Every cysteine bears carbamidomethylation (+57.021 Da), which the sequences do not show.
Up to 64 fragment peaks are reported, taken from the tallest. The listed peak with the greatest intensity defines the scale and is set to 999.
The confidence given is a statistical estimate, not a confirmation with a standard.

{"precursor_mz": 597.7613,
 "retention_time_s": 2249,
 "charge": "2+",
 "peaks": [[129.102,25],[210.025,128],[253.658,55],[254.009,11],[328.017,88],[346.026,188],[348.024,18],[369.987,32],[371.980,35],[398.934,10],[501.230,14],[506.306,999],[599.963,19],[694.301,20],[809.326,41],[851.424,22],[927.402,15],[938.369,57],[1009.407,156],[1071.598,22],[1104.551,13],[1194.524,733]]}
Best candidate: GKAEDMADAMR 90%
Mods: none | Elemental formula: C46H79N15O18S2 | Precursor mass error: -7.4 ppm | Intensity explained: 38% | Bond coverage: 4 of 10 | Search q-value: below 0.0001 | Residues the ladder does not order: G1-K2, M6-R11
Matched peaks: 501.230 b_5, 694.301 y_6, 809.326 y_7, 938.369 y_8, 1009.407 y_9, 1194.524 prec

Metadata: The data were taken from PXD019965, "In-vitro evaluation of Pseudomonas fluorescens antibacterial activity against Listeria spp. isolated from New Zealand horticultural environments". Taxon: Pseudomonas fluorescens. Digested with trypsin. The measurements were made on TripleTOF 6600.